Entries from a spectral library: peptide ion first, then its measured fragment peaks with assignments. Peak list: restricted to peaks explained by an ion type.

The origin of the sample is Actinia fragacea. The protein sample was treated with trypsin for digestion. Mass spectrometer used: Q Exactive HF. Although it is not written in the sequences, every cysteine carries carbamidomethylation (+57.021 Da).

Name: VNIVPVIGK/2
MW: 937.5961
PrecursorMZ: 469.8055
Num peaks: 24
129.102 15 y1-H2O
130.086 9 y1-NH3
147.112 17 y1
169.133 9 internal VP-CO
186.123 13 a2
197.091 14 b2-NH3
197.128 22 internal VP
200.139 11 internal NI-CO
204.134 19 y2
214.118 72 b2
228.134 10 internal NI
296.196 4 internal VPV
299.207 5 a3
310.177 4 b3-NH3
310.212 18 internal IVP
317.217 35 y3
327.202 24 b3
367.233 6 internal PVIG
409.280 6 internal IVPV
416.285 4 y4
513.338 100 y5
612.405 34 y6
725.489 21 y7
839.532 14 y8
Confidence: near certain

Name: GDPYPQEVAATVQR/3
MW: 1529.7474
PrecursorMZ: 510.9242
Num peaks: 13
101.071 62 imm(Q)
102.055 30 imm(E)
136.075 71 imm(Y)
145.060 21 a2
173.056 27 b2
175.118 62 y1
303.176 21 y2
402.245 26 y3
503.291 52 y4
574.329 70 y5
645.365 100 y6
744.436 20 y7
873.476 21 y8
Confidence: near certain

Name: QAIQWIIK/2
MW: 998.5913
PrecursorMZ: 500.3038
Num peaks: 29
101.071 29 a1
129.102 50 y1-H2O
130.086 48 y1-NH3
147.113 100 y1
159.091 35 imm(W)
172.108 20 a2
182.092 19 b2-H2O
183.076 11 b2-NH3
200.102 13 b2
214.154 14 internal IQ-CO
242.149 21 internal IQ
260.196 58 y2
296.160 16 b3-NH3
300.170 13 internal WI
313.186 17 b3
315.145 10 internal QW
373.279 19 y3
423.234 22 b4-H2O
424.217 17 b4-NH3
428.229 23 internal IQW
491.297 48 precursor-H2O++
541.312 10 internal IQWI
559.359 39 y4
609.313 37 b5-H2O
610.302 17 b5-NH3
670.391 33 y5-NH3
687.416 30 y5
722.396 26 b6-H2O
800.499 24 y6
Confidence: near certain

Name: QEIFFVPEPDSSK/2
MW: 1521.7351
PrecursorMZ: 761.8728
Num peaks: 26
101.071 11 a1
102.055 18 imm(E)
120.081 40 imm(F)
129.102 15 y1-H2O
130.086 11 y1-NH3
147.112 23 y1
197.128 11 internal VP
227.102 10 internal PE
230.113 12 a2
240.097 15 b2-H2O
258.108 31 b2
321.175 7 y3
326.170 10 internal VPE
353.180 10 b3-H2O
354.165 16 b3-NH3
371.193 18 b3
473.237 9 internal FVPE
501.233 14 b4-NH3
533.255 52 y5
647.317 8 b5-H2O
746.380 8 b6-H2O
752.871 25 precursor-H2O++
759.349 100 y7
858.416 23 y8
1152.552 20 y10
1265.636 10 y11
Confidence: near certain